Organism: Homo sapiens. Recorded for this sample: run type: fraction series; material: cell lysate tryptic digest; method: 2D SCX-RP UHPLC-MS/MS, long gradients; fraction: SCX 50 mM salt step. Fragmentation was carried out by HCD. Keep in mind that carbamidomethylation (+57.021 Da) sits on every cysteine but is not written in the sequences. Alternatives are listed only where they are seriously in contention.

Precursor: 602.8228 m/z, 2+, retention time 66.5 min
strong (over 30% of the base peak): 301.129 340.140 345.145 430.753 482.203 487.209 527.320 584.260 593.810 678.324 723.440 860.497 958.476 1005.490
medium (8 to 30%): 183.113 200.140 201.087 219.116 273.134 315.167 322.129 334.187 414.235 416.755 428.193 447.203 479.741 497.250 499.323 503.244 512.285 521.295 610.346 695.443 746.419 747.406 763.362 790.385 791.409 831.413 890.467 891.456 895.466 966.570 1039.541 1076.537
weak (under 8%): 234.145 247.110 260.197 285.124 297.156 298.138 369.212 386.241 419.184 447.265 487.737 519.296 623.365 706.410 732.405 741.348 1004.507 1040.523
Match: KADVIPVHYY (very strong)
Modified residues: none | Molecular formula: C58H85N13O15 | Calculated mass: 1203.6288 Da | Precursor mass error: +1.9 ppm | Share of listed intensity explained: 59% | Protein match: Tripeptidyl-peptidase 2 (TPP2, P29144) | Protein positions: 983-992 | Species: Homo sapiens | Observed mass: 1203.631 Da | Order not fixed by the main ion series: P6-V7
Peak assignments:
b7 723.440
b8^2 430.753
y5 678.324
internal HY 301.129
y3 482.203
precursor-H2O^2 593.810
b8 860.497
b5 527.320
y2 345.145
internal PVH 334.187
y9 1076.537
y6 791.409
b4 414.235
a5 499.323
b3 315.167
internal PVHY 497.250
b9^2 512.285
internal HY-CO 273.134
a7 695.443
b2 200.140
b2-NH3 183.113
b3-NH3 298.138
b3-H2O 297.156
b7-NH3 706.410
a4 386.241